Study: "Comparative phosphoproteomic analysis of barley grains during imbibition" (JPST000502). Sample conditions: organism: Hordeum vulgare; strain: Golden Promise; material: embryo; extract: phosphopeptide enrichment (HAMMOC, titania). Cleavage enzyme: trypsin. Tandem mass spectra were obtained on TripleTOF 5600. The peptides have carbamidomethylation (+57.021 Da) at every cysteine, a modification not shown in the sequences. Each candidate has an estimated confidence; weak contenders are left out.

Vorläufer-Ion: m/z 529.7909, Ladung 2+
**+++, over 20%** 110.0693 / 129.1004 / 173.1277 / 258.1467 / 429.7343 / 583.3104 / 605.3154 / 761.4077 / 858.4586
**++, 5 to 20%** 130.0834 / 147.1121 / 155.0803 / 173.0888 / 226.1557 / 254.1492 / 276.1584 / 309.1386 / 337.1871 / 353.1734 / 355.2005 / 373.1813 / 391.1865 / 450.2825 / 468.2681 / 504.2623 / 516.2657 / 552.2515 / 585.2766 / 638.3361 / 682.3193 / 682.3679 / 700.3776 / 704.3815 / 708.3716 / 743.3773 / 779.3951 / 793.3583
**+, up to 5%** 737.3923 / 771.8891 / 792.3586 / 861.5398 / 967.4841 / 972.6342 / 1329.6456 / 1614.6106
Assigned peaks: 147.1121 -> y1, 155.0803 -> int(PG), 173.1277 -> a2, 254.1492 -> int(PGV), 258.1467 -> y2-H2O, 276.1584 -> y2, 337.1871 -> b4-H2O, 355.2005 -> b4, 391.1865 -> y3, 429.7343 -> y8^2, 504.2623 -> y4, 583.3104 -> int(PGVTID), 605.3154 -> y5, 704.3815 -> y6, 761.4077 -> y7, 858.4586 -> y8
First choice: SLPGVTIDEK
Match probability: 99%
Other candidates: none close
Modifications: none | Molecular formula: C46H79N11O17 | Matched intensity: 68% | Bond coverage: 8 of 9 | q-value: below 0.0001